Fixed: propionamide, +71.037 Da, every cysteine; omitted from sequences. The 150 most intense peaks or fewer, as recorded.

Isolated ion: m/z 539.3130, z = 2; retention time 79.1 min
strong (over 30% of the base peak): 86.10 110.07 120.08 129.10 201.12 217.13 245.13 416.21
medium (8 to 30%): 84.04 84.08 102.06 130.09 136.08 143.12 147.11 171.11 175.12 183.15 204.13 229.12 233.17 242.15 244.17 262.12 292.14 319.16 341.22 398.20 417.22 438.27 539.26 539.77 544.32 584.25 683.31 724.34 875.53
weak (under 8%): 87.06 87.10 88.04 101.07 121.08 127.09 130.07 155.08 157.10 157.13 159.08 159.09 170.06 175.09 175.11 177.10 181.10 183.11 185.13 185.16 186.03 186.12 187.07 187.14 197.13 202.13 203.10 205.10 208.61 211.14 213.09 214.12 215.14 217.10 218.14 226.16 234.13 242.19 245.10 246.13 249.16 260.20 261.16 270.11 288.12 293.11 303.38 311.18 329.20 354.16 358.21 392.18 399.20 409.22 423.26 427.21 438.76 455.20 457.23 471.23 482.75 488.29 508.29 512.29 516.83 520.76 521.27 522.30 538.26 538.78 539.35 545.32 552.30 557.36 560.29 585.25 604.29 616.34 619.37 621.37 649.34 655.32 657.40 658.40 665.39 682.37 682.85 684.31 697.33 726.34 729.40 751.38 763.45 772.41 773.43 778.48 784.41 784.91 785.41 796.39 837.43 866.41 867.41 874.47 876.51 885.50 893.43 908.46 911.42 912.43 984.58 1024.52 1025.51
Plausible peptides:
1. TTPLLEYIK - 0.99
PTMs: none; Monoisotopic mass: 1076.6118 Da; Mass error: -0.3 ppm; Explained intensity: 26%; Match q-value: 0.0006; From protein: Regulator of nonsense transcripts 3A (UPF3A, Q9H1J1); Location: 214-222; Taxon: Homo sapiens; Neutral mass: 1076.611 Da; Stretches of unproven order: none
Fragment annotation:
147.11	y1
260.20	y2
423.26	y3
552.30	y4
665.39	y5
778.48	y6
875.53	y7
438.27	y7++
203.10	b2
129.10	y1-H2O
130.09	y1-NH3
242.19	y2-H2O
175.11	a2
84.04	imm(E-H2O)
84.08	imm(K-NH3)
86.10	imm(L/I)
102.06	imm(E)
136.08	imm(Y)
87.10	imm(L/I) isotope
438.76	y7++ isotope

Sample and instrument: This sample is of Homo sapiens origin. The protein sample was treated with trypsin for digestion. Instrument = Q Exactive HF; fragmentation = HCD.